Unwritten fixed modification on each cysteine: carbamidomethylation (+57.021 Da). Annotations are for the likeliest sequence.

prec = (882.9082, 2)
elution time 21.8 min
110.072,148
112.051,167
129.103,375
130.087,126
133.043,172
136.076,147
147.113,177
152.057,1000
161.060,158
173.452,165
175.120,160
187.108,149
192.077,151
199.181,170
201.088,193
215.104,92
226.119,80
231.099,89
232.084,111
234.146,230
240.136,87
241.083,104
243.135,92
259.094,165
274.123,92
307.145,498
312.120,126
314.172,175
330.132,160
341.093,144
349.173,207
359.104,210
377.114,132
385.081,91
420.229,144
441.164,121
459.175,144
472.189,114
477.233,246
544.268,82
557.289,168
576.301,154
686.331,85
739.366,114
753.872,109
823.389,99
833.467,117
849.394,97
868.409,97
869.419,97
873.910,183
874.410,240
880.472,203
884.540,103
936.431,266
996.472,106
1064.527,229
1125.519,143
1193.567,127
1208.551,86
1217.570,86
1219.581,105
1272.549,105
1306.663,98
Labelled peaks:
307.145 → y2
129.103 → y1-H2O
936.431 → y7
874.410 → parent-NH3++
1064.527 → y8
873.910 → parent-H2O++
147.113 → y1
314.172 → int AEL
133.043 → imm. C(cam)
557.289 → y4
259.094 → b2
330.132 → b3
110.072 → imm. H
136.076 → imm. Y
420.229 → y3
459.175 → b4
1193.567 → y9
312.120 → b3-H2O
130.087 → y1-NH3
441.164 → b4-H2O
753.872 → y12++
241.083 → b2-H2O
1306.663 → y10
849.394 → y6
231.099 → a2
1208.551 → b10
686.331 → y5
Candidate peptides:
1. EEAELEKSYEHLCK, probability 99%
Elemental formula: C75H117N19O28S
Mass error: -1.0 ppm
Bonds covered: 12 of 13
Neutral mass: 1763.802 Da
Looks chimeric with: ESCLM[+15.9949]EQEYVQDSK, 2+, precursor 881.37. Ions: y2 234.146, y3 349.173, b3 377.114, y4 477.233, y5 576.301, y6 739.366, y7 868.409, y8 996.472, y10 1272.549

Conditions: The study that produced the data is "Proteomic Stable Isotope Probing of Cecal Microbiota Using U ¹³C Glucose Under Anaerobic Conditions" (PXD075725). Digestion of the proteins employed trypsin. Spectra were recorded on Orbitrap Fusion Lumos using HCD fragmentation.